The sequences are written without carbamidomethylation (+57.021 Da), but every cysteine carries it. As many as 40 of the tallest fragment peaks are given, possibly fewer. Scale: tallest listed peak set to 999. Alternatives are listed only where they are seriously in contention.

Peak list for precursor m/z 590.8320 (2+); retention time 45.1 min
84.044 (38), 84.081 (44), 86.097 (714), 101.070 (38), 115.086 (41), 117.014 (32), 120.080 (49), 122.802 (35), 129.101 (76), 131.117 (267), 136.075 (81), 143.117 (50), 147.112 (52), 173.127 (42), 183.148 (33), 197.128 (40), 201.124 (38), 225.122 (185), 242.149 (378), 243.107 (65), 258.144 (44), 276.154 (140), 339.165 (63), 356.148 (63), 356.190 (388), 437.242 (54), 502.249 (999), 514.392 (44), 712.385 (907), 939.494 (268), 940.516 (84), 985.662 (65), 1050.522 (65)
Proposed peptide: LQNLPLPEEK
How sure: high
PTMs: none
Theoretical neutral mass: 1179.6499 Da
Precursor mass error: -0.4 ppm
Intensity explained: 75%
Backbone bonds with an ion: 6 of 9
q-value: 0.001
Order not shown by the fragments: L1-Q2, P5-L6, P7-E8
Peak identities:
- immonium E-H2O, 84.04
- immonium K-NH3, 84.08
- immonium L/I, 86.10
- immonium Q, 101.07
- y1-H2O+, 129.10
- y1+, 147.11
- b2-NH3+, 225.12
- b2+, 242.15
- internal QN, 243.11
- y2-H2O+, 258.14
- y2+, 276.15
- b3-NH3+, 339.17
- b3+, 356.19
- y4+, 502.25
- y6+, 712.39

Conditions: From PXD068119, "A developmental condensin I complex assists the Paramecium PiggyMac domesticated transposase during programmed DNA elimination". This sample is of Paramecium tetraurelia origin. Enzyme: trypsin. The peptides were measured on timsTOF Pro 2.